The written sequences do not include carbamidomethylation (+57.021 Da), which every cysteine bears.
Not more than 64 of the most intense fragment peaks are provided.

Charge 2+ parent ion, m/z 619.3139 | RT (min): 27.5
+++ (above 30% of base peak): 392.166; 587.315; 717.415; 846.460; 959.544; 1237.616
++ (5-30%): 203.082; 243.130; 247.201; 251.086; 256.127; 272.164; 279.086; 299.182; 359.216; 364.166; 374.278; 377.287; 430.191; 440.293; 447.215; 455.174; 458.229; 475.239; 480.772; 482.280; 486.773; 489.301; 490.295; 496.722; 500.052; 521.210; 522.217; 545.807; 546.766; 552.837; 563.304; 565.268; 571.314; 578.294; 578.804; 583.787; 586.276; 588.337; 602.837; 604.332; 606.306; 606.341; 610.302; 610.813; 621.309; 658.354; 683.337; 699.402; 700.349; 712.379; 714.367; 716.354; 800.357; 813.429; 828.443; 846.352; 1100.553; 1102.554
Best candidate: M[Oxidation]MIELDDKVK 0.65; else MM[Oxidation]IELDDKVK 0.35
Organism: Caulobacter vibrioides
Observed mass: 1236.613 Da
Fragment matches for the leading candidate:
m/z 846.46: y7+
m/z 392.17: b3+
m/z 1237.62: parent+
m/z 959.54: y8+
m/z 717.42: y6+
m/z 587.32: parent-CH4SO++
m/z 604.33: y5+
m/z 458.23: internal DDKV
m/z 279.09: b2+
m/z 828.44: y7-H2O+
m/z 374.28: y3+
m/z 846.35: b7-H2O+
m/z 699.40: y6-H2O+
m/z 496.72: b8++
m/z 489.30: y4+
m/z 251.09: a2+
m/z 800.36: b7-CH4SO+
m/z 521.21: b4+
m/z 610.30: parent-H2O++
m/z 359.22: y6++

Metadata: Source species: Caulobacter vibrioides NA1000. Recorded for this sample: strain: NA1000; material: whole cells. The digest was prepared with trypsin. Instrument used: timsTOF Pro.